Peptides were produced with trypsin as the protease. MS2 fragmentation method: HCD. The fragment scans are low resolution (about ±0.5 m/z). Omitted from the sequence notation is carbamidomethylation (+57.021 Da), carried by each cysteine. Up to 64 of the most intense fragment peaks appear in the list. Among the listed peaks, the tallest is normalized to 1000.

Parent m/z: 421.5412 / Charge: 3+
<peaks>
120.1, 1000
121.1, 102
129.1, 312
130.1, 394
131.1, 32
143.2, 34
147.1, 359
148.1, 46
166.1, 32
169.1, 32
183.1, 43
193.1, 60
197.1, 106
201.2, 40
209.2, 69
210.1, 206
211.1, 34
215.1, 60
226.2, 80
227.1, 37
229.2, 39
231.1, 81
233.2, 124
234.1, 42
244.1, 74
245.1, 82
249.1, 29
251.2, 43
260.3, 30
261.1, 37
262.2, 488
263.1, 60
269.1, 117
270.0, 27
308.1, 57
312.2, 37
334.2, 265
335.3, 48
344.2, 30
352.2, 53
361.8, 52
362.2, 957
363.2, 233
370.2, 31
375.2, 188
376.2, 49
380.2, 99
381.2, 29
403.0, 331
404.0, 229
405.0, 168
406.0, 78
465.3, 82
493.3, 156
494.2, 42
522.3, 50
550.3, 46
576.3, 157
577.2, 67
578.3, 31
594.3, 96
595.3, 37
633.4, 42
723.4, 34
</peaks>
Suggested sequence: EIHMTEFLDK, very high
Precursor error: +0.4 ppm | Matched intensity: 56% | Cleavages seen: 5 of 9 | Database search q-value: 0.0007 | Measured neutral mass: 1261.602 Da
Fragment annotation: 120.1 (imm. F), 362.2 (b3-H2O+ or b6-H2O++), 262.2 (y2+), 130.1 (y1-NH3+), 147.1 (y1+), 129.1 (y1-H2O+), 375.2 (y3+), 493.3 (b4-H2O+), 380.2 (b3+), 594.3 (b5-H2O+), 245.1 (y2-NH3+), 244.1 (y2-H2O+), 215.1 (a2+), 352.2 (a3+), 522.3 (y4+), 376.2 (y3+ isotope), 494.2 (b4-H2O+ isotope), 595.3 (b5-H2O+ isotope), 381.2 (b3+ isotope)